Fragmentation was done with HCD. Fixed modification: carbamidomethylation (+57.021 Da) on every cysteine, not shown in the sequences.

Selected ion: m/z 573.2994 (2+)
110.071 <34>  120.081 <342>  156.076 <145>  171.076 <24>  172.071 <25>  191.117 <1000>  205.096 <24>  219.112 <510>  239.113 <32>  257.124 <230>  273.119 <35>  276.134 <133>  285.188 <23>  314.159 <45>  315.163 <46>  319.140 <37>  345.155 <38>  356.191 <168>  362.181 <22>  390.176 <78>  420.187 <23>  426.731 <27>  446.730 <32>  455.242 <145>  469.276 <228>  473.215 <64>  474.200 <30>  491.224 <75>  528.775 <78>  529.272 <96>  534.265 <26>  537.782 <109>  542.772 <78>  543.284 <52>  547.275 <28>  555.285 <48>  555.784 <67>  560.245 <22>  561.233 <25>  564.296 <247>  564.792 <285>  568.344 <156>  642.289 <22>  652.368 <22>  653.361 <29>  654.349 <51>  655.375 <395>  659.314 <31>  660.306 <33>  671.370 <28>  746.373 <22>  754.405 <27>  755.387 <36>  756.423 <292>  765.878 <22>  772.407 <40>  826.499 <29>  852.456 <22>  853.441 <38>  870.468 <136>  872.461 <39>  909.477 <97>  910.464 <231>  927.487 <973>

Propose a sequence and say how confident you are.
AFGNTSVLVTH 0.99

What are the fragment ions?
110.071 (imm(H)) | 120.081 (imm(F)) | 156.076 (y1) | 172.071 (int. GN) | 191.117 (a2) | 205.096 (int. FG) | 219.112 (b2) | 239.113 (y2-H2O) | 257.124 (y2) | 273.119 (int. GNT) | 276.134 (b3) | 319.140 (int. FGN) | 356.191 (y3) | 362.181 (a4) | 390.176 (b4) | 420.187 (int. FGNT) | 426.731 (y8-H2O 2+) | 455.242 (y9-H2O 2+) | 469.276 (y4) | 473.215 (b5-H2O) | 474.200 (b5-NH3) | 491.224 (b5) | 528.775 (y10-H2O 2+) | 529.272 (y10-NH3 2+) | 537.782 (y10 2+) | 560.245 (b6-H2O) | 561.233 (b6-NH3) | 564.296 (precursor-H2O 2+) | 568.344 (y5) | 655.375 (y6) | 659.314 (b7-H2O) | 756.423 (y7) | 852.456 (y8-H2O) | 853.441 (y8-NH3) | 870.468 (y8) | 909.477 (y9-H2O) | 910.464 (y9-NH3) | 927.487 (y9)